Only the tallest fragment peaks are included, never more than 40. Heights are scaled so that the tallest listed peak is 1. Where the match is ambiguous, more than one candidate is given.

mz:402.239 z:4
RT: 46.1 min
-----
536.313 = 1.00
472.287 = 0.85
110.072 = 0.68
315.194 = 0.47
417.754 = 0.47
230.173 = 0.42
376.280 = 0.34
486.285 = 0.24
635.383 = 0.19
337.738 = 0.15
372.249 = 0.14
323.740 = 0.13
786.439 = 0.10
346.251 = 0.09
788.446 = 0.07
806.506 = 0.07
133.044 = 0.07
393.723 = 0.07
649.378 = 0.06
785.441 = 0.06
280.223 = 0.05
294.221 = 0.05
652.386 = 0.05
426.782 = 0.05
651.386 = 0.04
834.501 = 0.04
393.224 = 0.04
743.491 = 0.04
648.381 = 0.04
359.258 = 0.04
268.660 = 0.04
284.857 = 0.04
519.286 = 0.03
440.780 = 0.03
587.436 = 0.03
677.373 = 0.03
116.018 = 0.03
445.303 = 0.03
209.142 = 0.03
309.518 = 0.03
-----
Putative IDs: {"[+229.1629]-K[+229.1629]SC[+57.0215]HVC[+57.0215]K[+229.1629]": "99%"}
Mods: a TMT 6/10/11-plex tag on the N-terminus, a TMT 6/10/11-plex tag on K1, carbamidomethylation on C3, carbamidomethylation on C6 and a TMT 6/10/11-plex tag on K7
Monoisotopic mass: 1604.9099 Da
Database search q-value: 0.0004
Order not fixed by the main ion series: none
Fragment ions:
- 376.280: y1
- 536.313: y2
- 268.660: y2²⁺
- 635.383: y3
- 587.436: b1
- 294.221: b1²⁺
- 337.738: b2²⁺
- 834.501: b3
- 417.754: b3²⁺
- 486.285: b4²⁺
- 359.258: y1-NH3
- 519.286: y2-NH3
- 806.506: a3
- 110.072: immonium H
- 133.044: immonium C(cam)
- 230.173: tag ion

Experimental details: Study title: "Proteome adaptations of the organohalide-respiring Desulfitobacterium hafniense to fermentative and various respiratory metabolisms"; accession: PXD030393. The material is from Desulfitobacterium hafniense DCB-2. Experimental condition: strain: DCB-2; material: cells; extract: OFF-Gel peptide fraction; fraction: 12. Digestion protease: trypsin. The spectra come from Orbitrap Fusion Lumos, and fragmentation was by HCD.